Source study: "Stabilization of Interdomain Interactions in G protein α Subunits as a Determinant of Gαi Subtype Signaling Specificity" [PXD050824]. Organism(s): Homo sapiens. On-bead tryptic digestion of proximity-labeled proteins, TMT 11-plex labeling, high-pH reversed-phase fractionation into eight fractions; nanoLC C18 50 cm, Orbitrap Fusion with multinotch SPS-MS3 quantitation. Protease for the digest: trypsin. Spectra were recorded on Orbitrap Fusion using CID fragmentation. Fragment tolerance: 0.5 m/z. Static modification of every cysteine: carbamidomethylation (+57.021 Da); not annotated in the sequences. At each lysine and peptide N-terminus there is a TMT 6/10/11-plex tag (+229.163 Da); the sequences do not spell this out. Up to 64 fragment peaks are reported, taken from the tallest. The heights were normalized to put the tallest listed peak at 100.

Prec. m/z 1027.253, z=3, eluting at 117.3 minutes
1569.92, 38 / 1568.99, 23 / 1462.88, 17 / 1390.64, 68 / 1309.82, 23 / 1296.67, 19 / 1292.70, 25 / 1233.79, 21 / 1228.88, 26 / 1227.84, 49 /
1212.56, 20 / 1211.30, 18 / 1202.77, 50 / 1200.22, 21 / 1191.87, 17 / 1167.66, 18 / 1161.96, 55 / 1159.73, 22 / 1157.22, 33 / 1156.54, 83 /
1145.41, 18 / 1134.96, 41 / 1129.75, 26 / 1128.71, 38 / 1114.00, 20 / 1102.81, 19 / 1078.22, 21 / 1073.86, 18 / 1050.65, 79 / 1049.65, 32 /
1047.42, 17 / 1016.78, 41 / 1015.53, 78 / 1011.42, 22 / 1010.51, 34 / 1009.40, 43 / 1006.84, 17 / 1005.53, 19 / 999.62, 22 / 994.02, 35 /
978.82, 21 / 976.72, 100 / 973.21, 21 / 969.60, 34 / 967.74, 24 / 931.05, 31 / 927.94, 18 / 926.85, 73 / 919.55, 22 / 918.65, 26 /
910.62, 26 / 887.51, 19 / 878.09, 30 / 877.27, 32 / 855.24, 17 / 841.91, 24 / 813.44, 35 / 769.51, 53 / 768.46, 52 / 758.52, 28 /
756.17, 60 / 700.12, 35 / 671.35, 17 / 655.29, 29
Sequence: APVSALPLAPNHLGGGAVVLGAESHASK selected as M+1 - 30%; else APVSALPLAPN(deam)HLGGGAVVLGAESHASK - 25%
Deamidation and a 13C precursor both add about 1 Da.
Observed mass: 3078.737 Da (M+1 peak)
Peaks accounted for (top candidate):
671.35	y4
758.52	y5
887.51	y6
1015.53	y8
1128.71	y9
1227.84	y10
1568.99	y15
1156.54	y22^2
1212.56	y23^2
768.46	b6
1049.65	b9
813.44	b15^2
877.27	b17^2
756.17	b13^2 or y14^2
841.91	y16^2 or b16^2
926.85	b18^2 or y27^3
1129.75	y9 M+1
1228.88	y10 M+1